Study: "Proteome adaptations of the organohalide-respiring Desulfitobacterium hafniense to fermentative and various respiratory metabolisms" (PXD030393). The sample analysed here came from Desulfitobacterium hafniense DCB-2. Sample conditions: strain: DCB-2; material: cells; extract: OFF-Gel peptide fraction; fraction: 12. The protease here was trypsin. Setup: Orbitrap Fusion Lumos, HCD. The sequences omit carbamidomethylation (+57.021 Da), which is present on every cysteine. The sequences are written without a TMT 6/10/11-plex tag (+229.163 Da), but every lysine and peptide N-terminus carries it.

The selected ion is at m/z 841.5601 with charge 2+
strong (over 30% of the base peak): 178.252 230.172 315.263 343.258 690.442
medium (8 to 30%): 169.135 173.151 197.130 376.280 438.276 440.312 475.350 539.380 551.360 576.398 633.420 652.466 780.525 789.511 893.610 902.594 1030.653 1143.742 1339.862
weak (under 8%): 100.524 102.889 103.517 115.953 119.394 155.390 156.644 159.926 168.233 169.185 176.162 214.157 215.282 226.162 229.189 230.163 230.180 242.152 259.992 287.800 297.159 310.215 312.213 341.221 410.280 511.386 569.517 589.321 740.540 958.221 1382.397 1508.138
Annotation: intact tag 230.172 | b1 343.258 | a1 315.263 | y5 690.442 | y6 789.511 | b5 780.525 | y11 1339.862 | y1 376.280 | b3 539.380 | y8 1030.653 | b4 652.466 | internal PV 197.130 | internal PVIQ 438.276 | internal PV-CO 169.135 | y4 633.420 | y2 475.350 | b6 893.610 | y7 902.594 | y9 1143.742 | internal PVIQI 551.360 | b2 440.312 | y3 576.398 | internal PVI 310.215 | internal IQ 242.152 | internal VIQ 341.221 | a3 511.386 | internal IQ-CO 214.157
Likeliest peptide: LPVIQIVGGTVK, probability 0.99
Mods: only the fixed ones
Molecular formula: C73[13C]8H142N16[15N]2O19
Theoretical neutral mass: 1681.0908 Da
Share of listed intensity explained: 72%
Cleavages seen: 11 of 11
Organism: Desulfitobacterium hafniense
Observed mass: 1681.106 Da
Order not fixed by the main ion series: none